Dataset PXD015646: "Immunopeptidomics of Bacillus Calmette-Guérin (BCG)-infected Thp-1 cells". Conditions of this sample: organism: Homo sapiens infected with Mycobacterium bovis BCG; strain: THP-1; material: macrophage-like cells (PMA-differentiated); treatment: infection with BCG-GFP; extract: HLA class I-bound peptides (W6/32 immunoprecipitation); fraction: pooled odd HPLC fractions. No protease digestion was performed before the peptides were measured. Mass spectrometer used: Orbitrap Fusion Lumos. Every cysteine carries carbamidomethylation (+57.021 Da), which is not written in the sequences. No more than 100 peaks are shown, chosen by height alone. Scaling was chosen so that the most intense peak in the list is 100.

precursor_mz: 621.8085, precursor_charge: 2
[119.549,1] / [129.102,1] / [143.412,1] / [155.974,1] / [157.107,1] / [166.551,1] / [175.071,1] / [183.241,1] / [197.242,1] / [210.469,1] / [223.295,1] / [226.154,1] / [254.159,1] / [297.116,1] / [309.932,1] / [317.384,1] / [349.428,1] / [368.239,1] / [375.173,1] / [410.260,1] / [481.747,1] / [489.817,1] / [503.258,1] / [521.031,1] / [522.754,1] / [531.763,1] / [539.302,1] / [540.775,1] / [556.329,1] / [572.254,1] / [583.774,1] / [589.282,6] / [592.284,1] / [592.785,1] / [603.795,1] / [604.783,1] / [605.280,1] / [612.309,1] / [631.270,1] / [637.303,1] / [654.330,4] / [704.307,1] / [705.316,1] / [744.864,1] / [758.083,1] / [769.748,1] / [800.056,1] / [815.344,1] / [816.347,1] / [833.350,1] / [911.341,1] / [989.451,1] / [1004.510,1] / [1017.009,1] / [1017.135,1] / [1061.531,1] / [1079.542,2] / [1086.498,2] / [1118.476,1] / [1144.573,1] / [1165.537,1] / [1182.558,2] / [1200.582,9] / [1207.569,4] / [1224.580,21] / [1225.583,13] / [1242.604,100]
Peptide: RPREDHGRGY
P(correct): 90%
Formula: C51H79N21O16
Precursor mass error: +0.9 ppm
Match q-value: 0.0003
Source protein: Heterogeneous nuclear ribonucleoprotein U (HNRNPU, Q00839)
Order not fixed by the main ion series: H6-R8
Fragment assignments:
* 589.282 = y5
* 704.307 = y6
* 833.350 = y7
* 989.451 = y8
* 1086.498 = y9
* 254.159 = b2
* 410.260 = b3
* 539.302 = b4
* 654.330 = b5
* 1004.510 = b8
* 1061.531 = b9
* 572.254 = y5-NH3
* 815.344 = y7-H2O
* 637.303 = b5-NH3
* 522.754 = b9-NH3²⁺
* 1242.604 = prec
* 705.316 = y6 isotope
* 816.347 = y7-H2O isotope